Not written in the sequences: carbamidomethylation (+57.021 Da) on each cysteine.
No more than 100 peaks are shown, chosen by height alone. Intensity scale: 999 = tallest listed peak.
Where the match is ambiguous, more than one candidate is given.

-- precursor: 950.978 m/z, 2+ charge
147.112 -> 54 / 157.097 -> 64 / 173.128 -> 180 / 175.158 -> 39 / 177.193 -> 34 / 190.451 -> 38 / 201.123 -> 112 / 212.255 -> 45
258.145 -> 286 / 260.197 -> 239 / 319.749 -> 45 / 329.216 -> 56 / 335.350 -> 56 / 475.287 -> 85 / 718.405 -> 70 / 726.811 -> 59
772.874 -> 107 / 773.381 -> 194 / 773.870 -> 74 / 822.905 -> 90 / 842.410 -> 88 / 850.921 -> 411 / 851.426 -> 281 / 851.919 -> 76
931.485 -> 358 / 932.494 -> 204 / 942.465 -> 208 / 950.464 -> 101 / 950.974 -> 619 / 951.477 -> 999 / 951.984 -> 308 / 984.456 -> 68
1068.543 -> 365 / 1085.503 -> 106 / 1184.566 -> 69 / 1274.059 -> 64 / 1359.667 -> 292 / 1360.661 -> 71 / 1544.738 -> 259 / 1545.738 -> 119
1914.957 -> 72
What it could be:
1. SIGVGQYQHDVNQSQLK (confidence 99%)
Modifications: none
Elemental formula: C81H129N25O28
Calculated mass: 1899.9439 Da
Bonds covered: 11 of 16
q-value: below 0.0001
Source protein: RNA-binding transcriptional accessory protein (B9G79_13785, A0A1Z3NAR8)
Neutral mass: 1899.941 Da
Residues the ladder does not order: S1-I2, G5-Q6, Y7-Q8, N12-Q13, S14-Q15
Assignments: 147.112 y1+ | 157.097 int. GV | 173.128 a2+ | 201.123 b2+ | 258.145 b3+ | 260.197 y2+ | 475.287 y4+ | 772.874 y13++ | 773.381 y13++ isotope | 842.410 y15-NH3++ | 850.921 y15++ | 851.426 y15++ isotope | 931.485 y8+ | 932.494 y8+ isotope | 942.465 precursor-NH3++ | 950.974 precursor++ | 951.477 precursor++ isotope | 951.984 precursor++ 2nd isotope | 1068.543 y9+ | 1085.503 b10+ | 1184.566 b11+ | 1359.667 y11+ | 1360.661 y11+ isotope | 1544.738 y13+ | 1545.738 y13+ isotope

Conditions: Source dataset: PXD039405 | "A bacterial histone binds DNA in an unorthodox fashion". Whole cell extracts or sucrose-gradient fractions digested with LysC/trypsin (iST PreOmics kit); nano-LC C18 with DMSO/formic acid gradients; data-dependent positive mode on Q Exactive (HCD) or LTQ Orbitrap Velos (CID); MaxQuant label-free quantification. Sample conditions: organism: Bdellovibrio bacteriovorus; material: cells; extract: whole cell extract; method: Q Exactive, HCD, 120 min gradient. The digesting enzyme was trypsin. The data were collected using HCD fragmentation.